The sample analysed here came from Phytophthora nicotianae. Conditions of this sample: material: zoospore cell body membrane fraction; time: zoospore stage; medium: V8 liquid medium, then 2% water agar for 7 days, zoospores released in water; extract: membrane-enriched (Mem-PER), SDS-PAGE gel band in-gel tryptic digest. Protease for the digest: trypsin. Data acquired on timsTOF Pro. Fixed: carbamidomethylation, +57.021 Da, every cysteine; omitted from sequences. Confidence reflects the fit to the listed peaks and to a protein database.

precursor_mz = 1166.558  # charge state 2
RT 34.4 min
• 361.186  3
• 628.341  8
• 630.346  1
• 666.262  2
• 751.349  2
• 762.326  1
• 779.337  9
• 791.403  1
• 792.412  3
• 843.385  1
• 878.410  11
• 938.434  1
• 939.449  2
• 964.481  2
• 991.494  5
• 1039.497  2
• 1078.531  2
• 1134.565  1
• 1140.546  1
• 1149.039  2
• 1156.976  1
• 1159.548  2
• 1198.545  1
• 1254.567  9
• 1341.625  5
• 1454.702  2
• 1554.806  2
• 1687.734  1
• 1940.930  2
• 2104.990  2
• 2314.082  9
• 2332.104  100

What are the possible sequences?
DLYCNIVLSGGTTM(ox)YPGIGER, 0.99

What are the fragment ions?
y3 361.19 | y6 628.34 | b5 666.26 | a6 751.35 | b6-NH3 762.33 | b6 779.34 | y7 791.40 | b7 878.41 | y8 938.43 | b8 991.49 | y9 1039.50 | b9 1078.53 | precursor-CH4SO(2+) 1134.57 | y10 1140.55 | y12 1254.57 | y13 1341.63 | y14 1454.70 | b15-NH3 1687.73 | y18 1940.93 | precursor 2332.10

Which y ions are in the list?
y3, y6, y7, y8, y9, y10, y12, y13, y14 and y18.